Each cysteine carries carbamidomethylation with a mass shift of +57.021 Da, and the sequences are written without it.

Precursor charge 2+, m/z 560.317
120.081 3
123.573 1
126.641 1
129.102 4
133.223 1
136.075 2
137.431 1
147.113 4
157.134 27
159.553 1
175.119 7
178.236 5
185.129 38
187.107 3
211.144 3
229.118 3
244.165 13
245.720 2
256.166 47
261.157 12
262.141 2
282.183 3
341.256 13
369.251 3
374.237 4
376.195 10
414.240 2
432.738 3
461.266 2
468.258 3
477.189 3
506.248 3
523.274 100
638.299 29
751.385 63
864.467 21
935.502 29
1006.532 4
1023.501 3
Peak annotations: 175.119 y1 +R | 523.274 y4 +PNH | 638.299 y5 +D | 751.385 y6 +L | 376.195 y6(2+) | 864.467 y7 +I | 432.738 y7(2+) | 935.502 y8 +A | 468.258 y8(2+) | 1006.532 y9 +A | 185.129 b2 +LA | 256.166 b3 +A | 369.251 b4 +I | 506.248 y4-NH3 | 157.134 a2 | 341.256 a4 | 229.118 LD internal
Candidate: LAAILDPNHR (secure, 99%)
Chemical formula: C49H82N16O14
Calculated mass: 1118.6196 Da
Measured neutral mass: 1118.619 Da
Stretches of unproven order: P7-H9

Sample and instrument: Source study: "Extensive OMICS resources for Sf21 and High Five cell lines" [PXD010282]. The study's record names Spodoptera frugiperda and Trichoplusia ni. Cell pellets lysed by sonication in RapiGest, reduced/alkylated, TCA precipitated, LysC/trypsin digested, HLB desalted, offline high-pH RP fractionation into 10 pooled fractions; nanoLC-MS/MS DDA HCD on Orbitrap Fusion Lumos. Digestion: trypsin. Fragments with a clear isotope pattern were recalculated as singly charged ions.